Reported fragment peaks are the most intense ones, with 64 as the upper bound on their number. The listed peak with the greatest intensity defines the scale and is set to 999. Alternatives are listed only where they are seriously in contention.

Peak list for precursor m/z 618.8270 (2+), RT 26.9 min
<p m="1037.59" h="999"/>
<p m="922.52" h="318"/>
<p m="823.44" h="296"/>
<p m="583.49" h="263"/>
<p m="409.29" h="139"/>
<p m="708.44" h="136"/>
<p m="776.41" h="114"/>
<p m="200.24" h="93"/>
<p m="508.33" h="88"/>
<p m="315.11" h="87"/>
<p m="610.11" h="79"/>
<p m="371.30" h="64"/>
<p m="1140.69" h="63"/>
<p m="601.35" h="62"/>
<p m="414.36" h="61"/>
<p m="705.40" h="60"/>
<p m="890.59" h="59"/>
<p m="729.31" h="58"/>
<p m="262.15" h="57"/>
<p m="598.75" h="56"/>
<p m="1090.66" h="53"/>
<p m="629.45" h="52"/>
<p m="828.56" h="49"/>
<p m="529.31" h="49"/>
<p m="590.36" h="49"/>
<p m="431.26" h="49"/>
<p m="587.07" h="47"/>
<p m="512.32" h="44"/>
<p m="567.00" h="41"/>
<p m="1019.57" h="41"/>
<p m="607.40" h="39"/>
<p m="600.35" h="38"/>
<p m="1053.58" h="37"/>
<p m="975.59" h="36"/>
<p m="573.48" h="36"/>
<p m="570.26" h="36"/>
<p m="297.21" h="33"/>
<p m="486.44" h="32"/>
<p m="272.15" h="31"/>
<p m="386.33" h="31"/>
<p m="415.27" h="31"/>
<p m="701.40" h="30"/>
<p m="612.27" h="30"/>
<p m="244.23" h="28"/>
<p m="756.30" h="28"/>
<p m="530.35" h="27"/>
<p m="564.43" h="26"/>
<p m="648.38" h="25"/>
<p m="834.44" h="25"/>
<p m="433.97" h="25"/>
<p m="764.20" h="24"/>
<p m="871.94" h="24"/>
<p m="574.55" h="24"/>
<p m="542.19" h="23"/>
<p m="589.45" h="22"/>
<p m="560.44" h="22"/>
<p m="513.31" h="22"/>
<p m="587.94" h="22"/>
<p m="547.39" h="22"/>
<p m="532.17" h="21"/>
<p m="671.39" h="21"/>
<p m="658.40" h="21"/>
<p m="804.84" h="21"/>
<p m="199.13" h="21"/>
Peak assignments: y2 +DK (262.15); y3 +F (409.29); y4 +V (508.33); y5 +V (607.40); y6 +T (708.44); y7 +D (823.44); y8 +V (922.52); y9 +D (1037.59); y10++ +K (583.49); b2 +AK (200.24); b3 +D (315.11); b4 +V (414.36); b5 +D (529.31); b8 +TVV (828.56); b9 +F (975.59); b10 +D (1090.66); y2-H2O (244.23); y5-H2O (589.45); y5-NH3 (590.36); y9-H2O (1019.57); b3-H2O (297.21); b5-NH3 (512.32); b6-H2O (612.27); a4 (386.33); a7 (701.40)
Likeliest peptide: AKDVDTVVFDK (99%)
Modifications: none
Precursor error: -0.3 ppm
Residues the ladder does not order: none

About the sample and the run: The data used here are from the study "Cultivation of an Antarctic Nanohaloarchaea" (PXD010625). Sample conditions: run type: fraction series; organism: Candidatus Nanohaloarchaeum antarcticus with Halorubrum lacusprofundi (enrichment co-culture); material: cells (whole cell protein extract); extract: SDS-PAGE gel slice, in-gel trypsin digest; fraction: gel slice 175-315 kDa. The protease here was trypsin. Measurements were performed with Orbitrap Fusion Lumos as the instrument. MS2 resolution: low (0.5 m/z tolerance).